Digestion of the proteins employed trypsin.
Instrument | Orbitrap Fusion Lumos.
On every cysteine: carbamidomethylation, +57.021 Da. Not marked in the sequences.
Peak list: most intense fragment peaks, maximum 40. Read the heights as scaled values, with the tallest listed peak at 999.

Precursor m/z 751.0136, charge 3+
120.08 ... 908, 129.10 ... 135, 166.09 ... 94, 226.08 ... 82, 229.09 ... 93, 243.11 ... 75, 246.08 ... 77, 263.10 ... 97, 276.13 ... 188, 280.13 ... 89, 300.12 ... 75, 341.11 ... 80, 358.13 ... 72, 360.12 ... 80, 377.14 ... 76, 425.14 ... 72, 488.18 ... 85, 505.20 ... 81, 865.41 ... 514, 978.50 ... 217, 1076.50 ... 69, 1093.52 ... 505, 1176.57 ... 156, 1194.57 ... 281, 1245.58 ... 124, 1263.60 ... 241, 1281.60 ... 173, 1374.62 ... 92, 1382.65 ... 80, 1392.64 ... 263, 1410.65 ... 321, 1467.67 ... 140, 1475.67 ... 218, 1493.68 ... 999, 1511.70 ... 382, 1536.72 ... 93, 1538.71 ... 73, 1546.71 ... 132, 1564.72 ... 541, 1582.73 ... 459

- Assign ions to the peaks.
  120.08: imm F; 166.09: y1; 229.09: NN internal; 243.11: NQ internal; 263.10: y2-NH3; 276.13: FQ internal; 280.13: y2; 377.14: y3-NH3; 505.20: y4-NH3; 865.41: b7; 978.50: b8; 1076.50: b9-NH3; 1093.52: b9; 1176.57: b10-H2O; 1194.57: b10; 1263.60: b11-H2O; 1281.60: b11; 1382.65: a12; 1392.64: b12-H2O; 1410.65: b12; 1493.68: b13-H2O; 1511.70: b13; 1564.72: b14-H2O; 1582.73: b14

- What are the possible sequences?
  1. KLNQEHDIDTSETAFQNNF 99%